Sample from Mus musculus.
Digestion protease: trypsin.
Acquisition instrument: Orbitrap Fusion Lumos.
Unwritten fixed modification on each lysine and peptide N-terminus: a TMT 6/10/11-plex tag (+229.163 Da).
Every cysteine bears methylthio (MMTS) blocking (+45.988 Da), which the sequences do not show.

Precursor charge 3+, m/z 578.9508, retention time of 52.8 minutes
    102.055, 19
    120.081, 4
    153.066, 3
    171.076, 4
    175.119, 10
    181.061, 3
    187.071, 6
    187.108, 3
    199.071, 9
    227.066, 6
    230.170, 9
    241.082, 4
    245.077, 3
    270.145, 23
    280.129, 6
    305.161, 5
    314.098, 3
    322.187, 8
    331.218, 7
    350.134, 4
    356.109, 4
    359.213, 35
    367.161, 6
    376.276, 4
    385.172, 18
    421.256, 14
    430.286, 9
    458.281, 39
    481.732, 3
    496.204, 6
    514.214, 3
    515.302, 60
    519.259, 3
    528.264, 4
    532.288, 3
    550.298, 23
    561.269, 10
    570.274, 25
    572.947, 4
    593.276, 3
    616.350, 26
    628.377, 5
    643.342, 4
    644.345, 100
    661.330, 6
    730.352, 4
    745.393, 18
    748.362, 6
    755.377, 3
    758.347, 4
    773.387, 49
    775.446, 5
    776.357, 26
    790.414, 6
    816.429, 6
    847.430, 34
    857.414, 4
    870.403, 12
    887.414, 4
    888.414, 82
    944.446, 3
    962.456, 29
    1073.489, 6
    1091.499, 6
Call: EVGEEN(-nh3)VSEEVFR
Reliability: favoured
Explained peaks:
    102.055, 19 (imm. E)
    120.081, 4 (imm. F)
    153.066, 3 (?)
    171.076, 4 (?)
    175.119, 10 (y1)
    181.061, 3 (?)
    187.071, 6 (internal-GE)
    187.108, 3 (internal-VS)
    199.071, 9 (internal-EN(-nh3)-CO)
    227.066, 6 (internal-EN(-nh3))
    230.170, 9 (cleaved tag)
    241.082, 4 (?)
    245.077, 3 (?)
    270.145, 23 (?)
    280.129, 6 (?)
    305.161, 5 (y2-NH3)
    314.098, 3 (?)
    322.187, 8 (y2)
    331.218, 7 (a1)
    350.134, 4 (?)
    356.109, 4 (internal-EEN(-nh3))
    359.213, 35 (b1)
    367.161, 6 (?)
    376.276, 4 (?)
    385.172, 18 (?)
    421.256, 14 (y3)
    430.286, 9 (a2)
    458.281, 39 (b2)
    481.732, 3 (y8++)
    496.204, 6 (?)
    514.214, 3 (?)
    515.302, 60 (b3)
    519.259, 3 (?)
    528.264, 4 (?)
    532.288, 3 (y4-H2O)
    550.298, 23 (y4)
    561.269, 10 (?)
    570.274, 25 (?)
    572.947, 4 (precursor-H2O+++)
    593.276, 3 (?)
    616.350, 26 (a4)
    628.377, 5 (?)
    643.342, 4 (?)
    644.345, 100 (b4)
    661.330, 6 (y5-H2O)
    730.352, 4 (?)
    745.393, 18 (a5)
    748.362, 6 (y6-H2O)
    755.377, 3 (b5-H2O)
    758.347, 4 (?)
    773.387, 49 (b5)
    775.446, 5 (?)
    776.357, 26 (?)
    790.414, 6 (?)
    816.429, 6 (?)
    847.430, 34 (y7-H2O)
    857.414, 4 (?)
    870.403, 12 (b6)
    887.414, 4 (?)
    888.414, 82 (?)
    944.446, 3 (y8-H2O)
    962.456, 29 (y8)
    1073.489, 6 (y9-H2O)
    1091.499, 6 (y9)